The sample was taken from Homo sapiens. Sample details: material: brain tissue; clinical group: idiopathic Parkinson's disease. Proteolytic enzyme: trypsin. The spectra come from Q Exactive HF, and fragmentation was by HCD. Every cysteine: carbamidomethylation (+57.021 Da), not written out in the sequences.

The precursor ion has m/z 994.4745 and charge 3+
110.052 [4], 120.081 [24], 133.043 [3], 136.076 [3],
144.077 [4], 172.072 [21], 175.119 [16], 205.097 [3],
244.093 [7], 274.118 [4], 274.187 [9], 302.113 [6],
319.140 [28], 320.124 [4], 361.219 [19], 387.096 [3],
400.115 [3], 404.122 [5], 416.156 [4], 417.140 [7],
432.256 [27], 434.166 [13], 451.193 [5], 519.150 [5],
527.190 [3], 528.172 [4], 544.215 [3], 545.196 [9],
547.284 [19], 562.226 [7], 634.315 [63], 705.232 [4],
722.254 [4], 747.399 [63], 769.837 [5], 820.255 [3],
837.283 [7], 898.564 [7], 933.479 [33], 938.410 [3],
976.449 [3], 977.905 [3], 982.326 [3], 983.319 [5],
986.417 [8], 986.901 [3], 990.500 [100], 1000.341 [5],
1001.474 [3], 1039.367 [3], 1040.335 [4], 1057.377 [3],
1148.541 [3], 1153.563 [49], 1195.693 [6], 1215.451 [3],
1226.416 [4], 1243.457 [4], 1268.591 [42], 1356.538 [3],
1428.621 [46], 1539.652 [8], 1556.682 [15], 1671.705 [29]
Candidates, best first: {"CPSSCPLCHVTSSPDTPAEPVLLEVTK": 0.60}
Measured neutral mass: 2980.402 Da
Ions assigned: y18-17(2+) (933.479); y8 (898.564); y11 (1195.693); b18(2+) (977.905); a1 (133.043)
Apparently also in the isolation window: NGFDQCDYGWLSDASVR, 2+, precursor 995.42. Ions: b2 (172.072); y1 (175.119); y2 (274.187); b3 (319.140); y3 (361.219); y4 (432.256); b4 (434.166); y5 (547.284); b5 (562.226); y6 (634.315); b6 (722.254); y7 (747.399); b7 (837.283); y9 (990.500); b8 (1000.341); y10 (1153.563); y11 (1268.591); b11 (1356.538); y12 (1428.621); y13 (1556.682); y14 (1671.705)